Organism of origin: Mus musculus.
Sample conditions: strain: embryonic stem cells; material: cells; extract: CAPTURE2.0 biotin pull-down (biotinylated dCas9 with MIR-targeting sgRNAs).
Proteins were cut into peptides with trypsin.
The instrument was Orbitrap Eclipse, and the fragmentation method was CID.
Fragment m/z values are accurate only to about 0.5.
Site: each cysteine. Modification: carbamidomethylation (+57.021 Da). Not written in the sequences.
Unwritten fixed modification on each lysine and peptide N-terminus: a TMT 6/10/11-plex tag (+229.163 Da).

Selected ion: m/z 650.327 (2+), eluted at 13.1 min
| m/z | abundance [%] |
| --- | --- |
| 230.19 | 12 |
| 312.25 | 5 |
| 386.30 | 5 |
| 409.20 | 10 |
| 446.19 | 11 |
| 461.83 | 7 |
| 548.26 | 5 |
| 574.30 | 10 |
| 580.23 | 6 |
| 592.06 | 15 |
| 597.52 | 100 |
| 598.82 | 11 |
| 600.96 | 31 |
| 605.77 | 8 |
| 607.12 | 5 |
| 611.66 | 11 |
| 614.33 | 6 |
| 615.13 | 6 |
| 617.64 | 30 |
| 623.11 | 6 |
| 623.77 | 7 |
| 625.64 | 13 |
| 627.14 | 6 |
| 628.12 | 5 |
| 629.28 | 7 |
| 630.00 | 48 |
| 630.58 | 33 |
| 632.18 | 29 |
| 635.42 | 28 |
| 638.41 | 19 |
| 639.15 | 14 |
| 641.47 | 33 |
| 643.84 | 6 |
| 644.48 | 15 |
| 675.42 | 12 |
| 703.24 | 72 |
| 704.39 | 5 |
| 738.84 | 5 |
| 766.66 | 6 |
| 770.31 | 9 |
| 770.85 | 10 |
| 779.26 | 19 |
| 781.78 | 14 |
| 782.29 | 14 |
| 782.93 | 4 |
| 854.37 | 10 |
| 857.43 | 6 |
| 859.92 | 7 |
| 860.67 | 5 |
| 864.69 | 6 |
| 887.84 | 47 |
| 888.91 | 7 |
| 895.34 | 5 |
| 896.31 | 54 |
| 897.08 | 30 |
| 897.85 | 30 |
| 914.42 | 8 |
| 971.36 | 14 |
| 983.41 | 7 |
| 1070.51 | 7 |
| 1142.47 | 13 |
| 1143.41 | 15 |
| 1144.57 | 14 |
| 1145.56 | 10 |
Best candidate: SEQEPGGGPGR
Chance of being right: 0.99
Chemical formula: C50[13C]4H87N16[15N]O20
Calculated mass: 1298.6418 Da
Matched intensity: 36%
Bond coverage: 7 of 10
Protein match: Bromodomain-containing protein 1 (Brd1, G5E8P1)
Residues: 832-842
Measured neutral mass: 1298.639 Da
Peak labels:
y4 386.30
y7 597.52
y9 854.37
y10 983.41
b2 446.19
b3 574.30
b4 703.24
b6 857.43
b7 914.42
b8 971.36
y7-NH3 580.23
b5-H2O 782.29
b7-H2O 896.31
a4 675.42
precursor-H2O++ 641.47
b4 isotope 704.39